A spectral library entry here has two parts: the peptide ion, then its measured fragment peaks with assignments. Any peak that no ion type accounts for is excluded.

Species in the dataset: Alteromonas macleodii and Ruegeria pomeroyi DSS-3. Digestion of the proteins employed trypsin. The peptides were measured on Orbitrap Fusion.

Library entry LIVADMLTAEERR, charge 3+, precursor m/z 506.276
pic 158.092 / 7 y1-NH3
pic 171.113 / 15 int. VA
pic 175.119 / 43 y1
pic 187.072 / 8 int. AD
pic 199.180 / 91 a2
pic 227.175 / 28 b2
pic 286.139 / 23 int. VAD
pic 318.113 / 6 int. ADM
pic 331.220 / 15 y2
pic 437.740 / 7 y7^2
pic 503.261 / 42 y8^2
pic 560.773 / 13 y9^2
pic 596.294 / 37 y10^2
pic 645.826 / 100 y11^2
pic 702.365 / 11 y12^2
pic 702.871 / 13 y12^2 M+1
pic 744.362 / 14 y6-NH3
pic 761.393 / 7 y6
Assignment confidence: near certain

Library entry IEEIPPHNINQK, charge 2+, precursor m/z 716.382
pic 195.113 / 3 int. PP
pic 215.139 / 49 a2
pic 243.133 / 78 b2
pic 258.146 / 7 y2-NH3
pic 259.093 / 17 int. EE
pic 354.167 / 6 b3-H2O
pic 372.176 / 90 b3
pic 377.204 / 7 y6^2
pic 389.214 / 3 y3
pic 425.733 / 9 y7^2
pic 446.216 / 6 int. PPHN
pic 465.746 / 3 b8^2
pic 474.257 / 46 y8^2
pic 485.271 / 6 y4-NH3
pic 559.299 / 10 int. PPHNI
pic 616.345 / 6 y5
pic 673.343 / 6 int. PPHNIN
pic 704.347 / 3 int. PHNINQ
pic 753.397 / 18 y6
pic 833.441 / 3 y7-NH3
pic 850.453 / 19 y7
pic 930.474 / 12 b8
pic 947.505 / 100 y8
pic 1060.596 / 3 y9
Assignment confidence: near certain

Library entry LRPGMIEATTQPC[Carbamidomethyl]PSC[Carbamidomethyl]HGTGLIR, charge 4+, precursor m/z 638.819
pic 155.081 / 17 int. PG
pic 167.081 / 10 int. PS-H2O
pic 175.119 / 28 y1
pic 185.091 / 15 int. PS
pic 230.095 / 41 int. PC[Carbamidomethyl]-CO
pic 230.114 / 11 int. TQ
pic 253.166 / 34 b2-NH3
pic 258.090 / 58 int. PC[Carbamidomethyl]
pic 270.192 / 23 b2
pic 399.220 / 20 b7^2
pic 434.739 / 16 b8^2
pic 452.216 / 8 y12^3
pic 500.753 / 9 y9^2
pic 526.784 / 14 b10-H2O^2
pic 527.308 / 10 a5
pic 549.280 / 62 y10^2
pic 555.308 / 36 b5
pic 616.378 / 34 y6
pic 620.783 / 9 y11-NH3^2
pic 629.294 / 24 y11^2
pic 668.392 / 27 b6
pic 677.821 / 71 y12^2
pic 732.845 / 12 y13-H2O^2
pic 733.340 / 26 y13-NH3^2
pic 753.437 / 23 y7
pic 769.438 / 11 a7
pic 797.433 / 53 b7
pic 840.476 / 12 a8
pic 868.473 / 29 b8
pic 913.466 / 11 y8
pic 951.507 / 13 b9-H2O
pic 969.518 / 11 b9
pic 1000.500 / 12 y9
pic 1052.556 / 10 b10-H2O
pic 1097.551 / 100 y10
pic 1354.637 / 22 y12
Assignment confidence: near certain

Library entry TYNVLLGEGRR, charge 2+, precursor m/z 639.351
pic 158.092 / 19 y1-NH3
pic 175.119 / 100 y1
pic 237.123 / 71 a2
pic 265.118 / 34 b2
pic 300.155 / 25 int. LGE
pic 379.161 / 42 b3
pic 388.241 / 13 y3
pic 507.301 / 17 y9^2
pic 557.283 / 28 y5-NH3
pic 574.304 / 22 y5
pic 588.831 / 18 y10^2
pic 630.342 / 13 prec-H2O^2
pic 630.842 / 16 prec-NH3^2
pic 670.361 / 19 y6-NH3
pic 687.389 / 16 y6
pic 800.470 / 13 y7
pic 996.557 / 14 y9-NH3
Assignment confidence: near certain

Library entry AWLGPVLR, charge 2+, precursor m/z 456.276
pic 155.081 / 5 int. GP
pic 158.093 / 4 y1-NH3
pic 159.092 / 12 W immonium
pic 169.133 / 6 int. PV-CO
pic 171.113 / 2 int. LG
pic 175.119 / 28 y1
pic 197.129 / 5 int. PV
pic 230.129 / 46 a2
pic 242.666 / 5 y4^2
pic 254.150 / 9 int. GPV
pic 258.124 / 54 b2
pic 268.165 / 4 int. LGP
pic 271.176 / 5 y5^2
pic 288.203 / 4 y2
pic 367.233 / 4 int. LGPV
pic 387.274 / 1 y3
pic 467.300 / 3 y4-NH3
pic 484.325 / 18 y4
pic 524.319 / 4 y5-NH3
pic 541.346 / 72 y5
pic 637.406 / 5 y6-NH3
pic 654.429 / 100 y6
Assignment confidence: near certain